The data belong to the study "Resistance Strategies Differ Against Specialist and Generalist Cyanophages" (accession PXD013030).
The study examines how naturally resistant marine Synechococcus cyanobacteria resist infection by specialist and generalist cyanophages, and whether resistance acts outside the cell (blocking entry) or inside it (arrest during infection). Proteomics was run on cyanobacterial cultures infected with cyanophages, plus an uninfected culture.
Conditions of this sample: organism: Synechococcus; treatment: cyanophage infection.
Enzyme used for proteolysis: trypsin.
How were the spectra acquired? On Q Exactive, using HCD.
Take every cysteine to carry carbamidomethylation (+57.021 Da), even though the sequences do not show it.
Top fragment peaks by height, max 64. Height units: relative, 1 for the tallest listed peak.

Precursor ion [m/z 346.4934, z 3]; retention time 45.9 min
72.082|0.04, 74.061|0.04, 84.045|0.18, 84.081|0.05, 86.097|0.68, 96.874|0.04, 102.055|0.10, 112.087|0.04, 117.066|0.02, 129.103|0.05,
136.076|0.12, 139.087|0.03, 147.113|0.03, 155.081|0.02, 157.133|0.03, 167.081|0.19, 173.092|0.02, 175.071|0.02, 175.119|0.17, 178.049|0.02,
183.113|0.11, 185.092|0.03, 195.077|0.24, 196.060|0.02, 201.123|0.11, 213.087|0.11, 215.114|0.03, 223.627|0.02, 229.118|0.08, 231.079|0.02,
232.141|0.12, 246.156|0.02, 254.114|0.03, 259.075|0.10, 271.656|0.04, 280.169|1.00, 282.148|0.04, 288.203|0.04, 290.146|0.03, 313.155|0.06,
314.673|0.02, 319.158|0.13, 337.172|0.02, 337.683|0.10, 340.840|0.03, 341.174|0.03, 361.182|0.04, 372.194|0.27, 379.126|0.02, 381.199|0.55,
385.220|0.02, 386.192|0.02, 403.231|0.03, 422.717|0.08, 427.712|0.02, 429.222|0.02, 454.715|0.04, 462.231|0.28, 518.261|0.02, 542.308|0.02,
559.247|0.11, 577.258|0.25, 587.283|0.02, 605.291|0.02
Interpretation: EM(ox)SDLRDR (confidence 99%)
Modifications: oxidation on M2
Elemental formula: C39H68N14O17S
Theoretical neutral mass: 1036.4608 Da
Bonds covered: 7 of 7
Measured neutral mass: 1036.458 Da
Residues the ladder does not order: none
Assignments: [(84.045, "immonium E-H2O"), (86.097, "immonium L/I"), (102.055, "a1"), (112.087, "immonium R-NH3"), (175.119, "y1"), (201.123, "int(DL-CO)"), (213.087, "b2-CH4SO"), (215.114, "y3-NH3^2"), (223.627, "y3^2"), (229.118, "int(DL)"), (259.075, "b2-H2O"), (271.656, "y4-NH3^2"), (280.169, "y4^2"), (290.146, "y2"), (337.683, "y5^2"), (372.194, "y6-H2O^2"), (381.199, "y6^2"), (385.220, "int(DLR)"), (422.717, "y7-CH4SO^2"), (429.222, "y3-NH3"), (454.715, "y7^2"), (542.308, "y4-NH3")]